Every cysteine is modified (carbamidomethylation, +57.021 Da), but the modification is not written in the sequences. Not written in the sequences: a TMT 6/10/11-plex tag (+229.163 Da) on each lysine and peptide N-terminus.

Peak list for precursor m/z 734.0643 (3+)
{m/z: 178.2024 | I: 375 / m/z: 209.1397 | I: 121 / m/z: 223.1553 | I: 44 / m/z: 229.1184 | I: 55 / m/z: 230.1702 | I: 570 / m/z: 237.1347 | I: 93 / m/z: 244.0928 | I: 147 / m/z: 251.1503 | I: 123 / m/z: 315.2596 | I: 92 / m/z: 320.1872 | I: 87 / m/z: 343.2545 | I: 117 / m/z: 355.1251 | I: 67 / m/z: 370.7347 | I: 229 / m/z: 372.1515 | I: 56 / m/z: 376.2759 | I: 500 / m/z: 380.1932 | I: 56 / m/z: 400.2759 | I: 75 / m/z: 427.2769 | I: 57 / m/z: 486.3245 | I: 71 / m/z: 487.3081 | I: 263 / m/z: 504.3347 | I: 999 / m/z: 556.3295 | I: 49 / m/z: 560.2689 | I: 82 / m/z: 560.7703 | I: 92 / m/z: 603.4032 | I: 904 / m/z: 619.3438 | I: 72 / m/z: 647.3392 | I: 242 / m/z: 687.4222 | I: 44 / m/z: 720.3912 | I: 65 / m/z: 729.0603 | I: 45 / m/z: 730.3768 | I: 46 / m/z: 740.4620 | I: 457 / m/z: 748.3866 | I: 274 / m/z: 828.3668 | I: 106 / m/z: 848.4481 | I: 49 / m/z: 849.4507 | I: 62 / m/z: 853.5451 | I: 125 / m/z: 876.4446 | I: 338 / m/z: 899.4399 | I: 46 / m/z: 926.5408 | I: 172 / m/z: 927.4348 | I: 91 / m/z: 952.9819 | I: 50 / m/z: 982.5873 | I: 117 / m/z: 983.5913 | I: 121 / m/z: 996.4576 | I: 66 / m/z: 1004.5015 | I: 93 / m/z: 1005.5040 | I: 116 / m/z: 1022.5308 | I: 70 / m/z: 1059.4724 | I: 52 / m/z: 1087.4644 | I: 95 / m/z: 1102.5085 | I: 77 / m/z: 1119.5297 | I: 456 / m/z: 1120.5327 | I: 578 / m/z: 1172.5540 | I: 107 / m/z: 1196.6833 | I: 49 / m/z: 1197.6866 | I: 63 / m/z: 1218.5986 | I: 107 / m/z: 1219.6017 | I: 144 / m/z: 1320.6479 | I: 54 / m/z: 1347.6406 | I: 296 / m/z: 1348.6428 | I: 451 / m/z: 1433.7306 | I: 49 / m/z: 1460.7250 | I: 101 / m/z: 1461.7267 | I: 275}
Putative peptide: IGSCTQQDVELHVQK
Reliability: secure
Other possibilities: none in contention
Mods: only the fixed ones
Elemental formula: C88[13C]8H160N24[15N]2O30S
Theoretical neutral mass: 2199.1723 Da
Precursor mass error: -0.6 ppm
Intensity explained: 81%
Backbone bonds with an ion: 14 of 14
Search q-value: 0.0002
From protein: Aspartate--tRNA ligase, cytoplasmic (Dars1, Q922B2)
Organism: Mus musculus
Observed mass: 2199.171 Da
Fragment matches:
- 504.3347: y2
- 603.4032: y3
- 1120.5327: b8 iso1
- 230.1702: tag ion
- 376.2759: y1
- 740.4620: y4
- 1119.5297: b8
- 1348.6428: b10 iso1
- 876.4446: b6
- 1347.6406: b10
- 748.3866: b5
- 487.3081: b3
- 647.3392: b4
- 370.7347: y4²⁺
- 244.0928: QD internal
- 1219.6017: b9 iso1
- 853.5451: y5
- 251.1503: LH internal
- 209.1397: HV-CO internal
- 983.5913: y6 iso1
- 982.5873: y6
- 343.2545: b1
- 1005.5040: b7 iso1
- 1218.5986: b9
- 1460.7250: b11
- 237.1347: HV internal
- 1004.5015: b7
- 315.2596: a1
- 1102.5085: b8-NH3
- 400.2759: b2
- 619.3438: a4
- 486.3245: y2-H2O
- 720.3912: a5
- 1197.6866: y8 iso1
- 427.2769: y5²⁺
- 380.1932: ELH internal
- 372.1515: QQD internal
- 229.1184: VE internal
- 1196.6833: y8
- 848.4481: a6
- 730.3768: b5-H2O
- 223.1553: LH-CO internal

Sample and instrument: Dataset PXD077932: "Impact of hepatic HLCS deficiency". This one is from Mus musculus. Sample details: run type: fraction series; material: liver; genotype: Hlcs floxed; time: 24 h fasted; tmt mix: eGFP-injected control and iCre-injected Hlcs liver knockout; fraction: 1. Protease used: trypsin. Instrument = Orbitrap Fusion Lumos; fragmentation = HCD.